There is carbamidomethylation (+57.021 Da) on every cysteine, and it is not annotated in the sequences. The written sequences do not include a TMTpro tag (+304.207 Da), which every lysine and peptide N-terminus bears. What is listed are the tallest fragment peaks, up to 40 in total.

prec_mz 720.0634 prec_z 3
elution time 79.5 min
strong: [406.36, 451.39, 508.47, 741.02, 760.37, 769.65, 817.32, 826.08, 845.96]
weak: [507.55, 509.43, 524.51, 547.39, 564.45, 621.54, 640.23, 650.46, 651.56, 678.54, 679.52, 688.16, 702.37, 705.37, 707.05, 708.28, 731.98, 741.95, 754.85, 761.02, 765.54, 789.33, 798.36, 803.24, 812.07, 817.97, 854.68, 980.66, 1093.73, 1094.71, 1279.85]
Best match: TPFNTDLGENSGIGK [0.99]
Elemental formula: C82[13C]14H154N20[15N]4O31
Calculated monoisotopic mass: 2157.1563 Da
Error: +5.6 ppm
Cleavages seen: 10 of 14
Protein: Mis18-binding protein 1 (MIS18BP1, Q6P0N0)
Residues: 1094-1108
Measured neutral mass: 2157.168 Da
Annotated peaks:
- 451.39: y1
- 508.47: y2
- 621.54: y3
- 678.54: y4
- 765.54: y5
- 754.85: y12^2+
- 406.36: b1
- 650.46: b3
- 980.66: b6
- 1093.73: b7
- 547.39: b7^2+
- 1279.85: b9
- 640.23: b9^2+
- 741.02: b11^2+
- 769.65: b12^2+
- 826.08: b13^2+
- 854.68: b14^2+
- 524.51: y8-H2O^2+
- 731.98: b11-H2O^2+
- 760.37: b12-H2O^2+
- 509.43: y2 M+1
- 679.52: y4 M+1
- 1094.71: b7 M+1

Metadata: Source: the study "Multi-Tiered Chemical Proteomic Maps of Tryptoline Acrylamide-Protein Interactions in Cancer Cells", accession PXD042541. The origin of the sample is Homo sapiens. Conditions of this sample: strain: Ramos; material: cells. The digesting enzyme was trypsin. Precursors were fragmented using CID. Fragment tolerance: 0.5 m/z.